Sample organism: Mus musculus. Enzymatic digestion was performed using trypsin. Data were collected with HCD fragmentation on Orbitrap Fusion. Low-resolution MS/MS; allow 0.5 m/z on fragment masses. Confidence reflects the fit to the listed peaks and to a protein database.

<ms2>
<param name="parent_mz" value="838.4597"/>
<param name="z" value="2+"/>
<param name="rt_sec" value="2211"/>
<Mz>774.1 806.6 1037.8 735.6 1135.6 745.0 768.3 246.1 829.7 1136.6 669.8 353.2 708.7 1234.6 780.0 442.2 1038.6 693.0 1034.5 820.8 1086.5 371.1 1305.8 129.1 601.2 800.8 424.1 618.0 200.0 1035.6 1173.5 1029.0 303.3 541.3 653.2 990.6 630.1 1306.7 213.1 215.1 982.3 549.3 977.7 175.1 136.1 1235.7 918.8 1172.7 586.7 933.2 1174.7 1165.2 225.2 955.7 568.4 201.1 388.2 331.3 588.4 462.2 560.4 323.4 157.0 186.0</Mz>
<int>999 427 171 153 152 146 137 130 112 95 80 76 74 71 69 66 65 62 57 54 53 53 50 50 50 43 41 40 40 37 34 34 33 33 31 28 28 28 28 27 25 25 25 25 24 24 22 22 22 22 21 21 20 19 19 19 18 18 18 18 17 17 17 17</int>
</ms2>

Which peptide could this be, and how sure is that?
EIQAVTGNSQVFVRK
Confidence in the match: 99%

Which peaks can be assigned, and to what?
y1-H2O at 129.1 | a2 at 215.1 | y2 at 303.3 | b3-H2O at 353.2 | b3 at 371.1 | b4 at 442.2 | b5 at 541.3 | y4 at 549.3 | y11^2 at 618.0 | y14^2 at 774.1 | parent-H2O^2 at 829.7 | y9 at 1034.5 | y9 iso1 at 1035.6 | y10 at 1135.6 | y10 iso1 at 1136.6 | y11 at 1234.6 | y11 iso1 at 1235.7 | y12 at 1305.8 | y12 iso1 at 1306.7

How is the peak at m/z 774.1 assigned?
The peak at m/z 774.1 is assigned to y14^2, which represents the last 14 residues (IQAVTGNSQVFVRK), charge 2+.

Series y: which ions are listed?
y2, y4, y9, y10, y11, y12 and y14.